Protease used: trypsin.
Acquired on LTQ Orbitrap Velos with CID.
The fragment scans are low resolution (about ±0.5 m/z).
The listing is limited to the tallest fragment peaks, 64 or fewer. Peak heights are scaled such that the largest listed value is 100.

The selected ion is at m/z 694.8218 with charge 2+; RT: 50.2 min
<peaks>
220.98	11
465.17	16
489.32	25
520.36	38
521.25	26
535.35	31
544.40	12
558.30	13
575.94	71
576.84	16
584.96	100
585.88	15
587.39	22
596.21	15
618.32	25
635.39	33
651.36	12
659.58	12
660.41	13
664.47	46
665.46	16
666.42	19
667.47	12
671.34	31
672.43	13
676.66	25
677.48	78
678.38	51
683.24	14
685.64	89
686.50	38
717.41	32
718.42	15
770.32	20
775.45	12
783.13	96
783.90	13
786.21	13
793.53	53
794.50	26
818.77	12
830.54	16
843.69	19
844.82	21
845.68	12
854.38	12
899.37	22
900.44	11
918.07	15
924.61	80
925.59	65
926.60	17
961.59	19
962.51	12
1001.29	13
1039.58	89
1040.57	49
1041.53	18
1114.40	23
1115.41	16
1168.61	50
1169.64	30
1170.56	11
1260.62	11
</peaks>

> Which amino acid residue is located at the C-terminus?
Residue: lysine (K).

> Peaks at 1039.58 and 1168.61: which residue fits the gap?
gap=129.03; residue=glutamate (E); residue mass=129.04

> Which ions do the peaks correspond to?
465.17 b4
520.36 y8^2+
535.35 y4
584.96 y9^2+
596.21 b5
664.47 y5
665.46 y5 isotope
666.42 y10^2+
685.64 p-18^2+
775.45 y6-18
793.53 y6
794.50 y6 isotope
854.38 b7
924.61 y7
1001.29 b8
1039.58 y8
1040.57 y8 isotope
1114.40 b9
1115.41 b9 isotope
1168.61 y9
1169.64 y9 isotope

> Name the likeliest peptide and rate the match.
#1 GYEDMEEFLKK [99%]